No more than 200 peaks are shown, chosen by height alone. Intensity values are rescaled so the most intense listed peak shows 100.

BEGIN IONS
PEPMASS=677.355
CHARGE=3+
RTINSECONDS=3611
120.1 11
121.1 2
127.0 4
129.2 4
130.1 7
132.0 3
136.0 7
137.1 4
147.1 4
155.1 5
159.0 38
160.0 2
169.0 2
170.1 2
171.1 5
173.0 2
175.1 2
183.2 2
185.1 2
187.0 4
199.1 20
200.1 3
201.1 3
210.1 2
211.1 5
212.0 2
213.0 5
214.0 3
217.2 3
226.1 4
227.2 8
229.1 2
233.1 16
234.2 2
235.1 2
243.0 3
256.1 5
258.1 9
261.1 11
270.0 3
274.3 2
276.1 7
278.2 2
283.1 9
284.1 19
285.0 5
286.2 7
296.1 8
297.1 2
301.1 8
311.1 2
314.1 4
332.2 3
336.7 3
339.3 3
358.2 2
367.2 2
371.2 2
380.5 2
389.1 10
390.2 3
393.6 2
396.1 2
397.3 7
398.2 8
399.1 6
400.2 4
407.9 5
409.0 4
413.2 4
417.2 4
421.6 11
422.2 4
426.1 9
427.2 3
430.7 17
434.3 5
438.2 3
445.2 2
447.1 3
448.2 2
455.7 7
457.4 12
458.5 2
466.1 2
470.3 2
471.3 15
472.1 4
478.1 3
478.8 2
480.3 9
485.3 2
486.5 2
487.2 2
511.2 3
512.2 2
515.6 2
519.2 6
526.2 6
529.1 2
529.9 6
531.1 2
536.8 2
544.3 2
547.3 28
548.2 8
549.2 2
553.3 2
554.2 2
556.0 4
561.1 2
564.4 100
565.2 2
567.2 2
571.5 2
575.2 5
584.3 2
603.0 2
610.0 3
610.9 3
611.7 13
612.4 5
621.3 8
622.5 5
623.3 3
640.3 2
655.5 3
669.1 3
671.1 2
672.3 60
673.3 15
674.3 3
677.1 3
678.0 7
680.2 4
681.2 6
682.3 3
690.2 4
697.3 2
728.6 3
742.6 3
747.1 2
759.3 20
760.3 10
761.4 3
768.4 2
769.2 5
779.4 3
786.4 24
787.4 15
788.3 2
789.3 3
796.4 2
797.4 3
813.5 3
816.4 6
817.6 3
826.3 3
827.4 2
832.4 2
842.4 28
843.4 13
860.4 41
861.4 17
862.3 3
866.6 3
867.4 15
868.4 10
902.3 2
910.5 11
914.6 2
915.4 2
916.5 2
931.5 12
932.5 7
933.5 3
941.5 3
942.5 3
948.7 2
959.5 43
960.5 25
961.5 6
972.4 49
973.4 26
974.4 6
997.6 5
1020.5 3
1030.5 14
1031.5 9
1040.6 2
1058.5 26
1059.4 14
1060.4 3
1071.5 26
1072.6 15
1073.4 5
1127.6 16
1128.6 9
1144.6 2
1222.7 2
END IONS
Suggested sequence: RYNLPDTVVWNPWIEK
Posterior probability: 99%
Lower-ranked matches: none found
PTMs: none
Molecular formula: C96H140N24O25
Monoisotopic mass: 2029.0421 Da
Explained intensity: 43%
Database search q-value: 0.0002
Neutral mass: 2029.043 Da
Peak identities:
Imm-Y 136.0
y1 147.1
Imm-W 159.0
y2-H2O 258.1
y2 276.1
y3 389.1
y3+i 390.2
b7²⁺ 430.7
b3 434.3
b8-H2O²⁺ 471.3
b8²⁺ 480.3
b4 547.3
b4+i 548.2
y4 575.2
y5 672.3
y5+i 673.3
b6 759.3
b6+i 760.3
y6 786.4
y6+i 787.4
b7-H2O 842.4
b7 860.4
b7+i 861.4
b8 959.5
b8+i 960.5
y7 972.4
y7+i 973.4
b9 1058.5
b9+i 1059.4
y8 1071.5
y8+i 1072.6

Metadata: The sample originates from Saccharomyces cerevisiae. The sample: material: chromatin fraction. The digesting enzyme was trypsin. Recorded with HCD fragmentation (instrument: Orbitrap Fusion). Fragment masses are of low resolution, good to about 0.5 m/z.